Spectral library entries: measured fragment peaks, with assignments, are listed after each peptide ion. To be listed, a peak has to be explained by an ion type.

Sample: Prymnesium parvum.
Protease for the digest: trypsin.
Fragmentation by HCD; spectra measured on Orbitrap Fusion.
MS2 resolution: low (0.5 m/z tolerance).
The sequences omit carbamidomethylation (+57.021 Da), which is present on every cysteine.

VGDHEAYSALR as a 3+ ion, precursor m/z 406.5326
```text
[110.20]=458 imm H
[129.13]=248 a2+
[136.11]=1000 imm Y
[157.17]=301 b2+
[175.11]=821 y1+
[271.21]=203 y2-NH3+
[288.17]=245 y2+
[359.31]=327 y3+
[446.29]=720 y4+
[474.24]=130 y8++
[609.37]=312 y5+
[680.42]=283 y6+
[809.42]=263 y7+
```
Posterior probability: 99%

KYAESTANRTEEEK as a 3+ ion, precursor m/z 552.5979
```text
[136.13]=1000 imm Y
[147.11]=945 y1+
[258.16]=791 y2-H2O+
[275.10]=341 b2-NH3+
[276.11]=606 y2+
[292.08]=282 b2+
[387.22]=207 y3-H2O+
[534.39]=309 y4+
[583.00]=229 y10++
[682.82]=825 y12++
[764.40]=743 y13++
[976.55]=200 y8+
[1164.59]=284 y10+
```
Posterior probability: 99%

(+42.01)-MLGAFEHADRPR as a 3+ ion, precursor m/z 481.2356
```text
[120.20]=258 imm F
[145.99]=338 a1+
[174.07]=156 b1+
[272.22]=221 y2+
[287.21]=141 b2+
[344.18]=115 b3+
[376.20]=165 y6++
[428.35]=326 y3+
[514.24]=284 y8++
[549.71]=235 y9++
[578.26]=1000 y10++
[597.31]=97 y5-NH3+
```
Posterior probability: 99%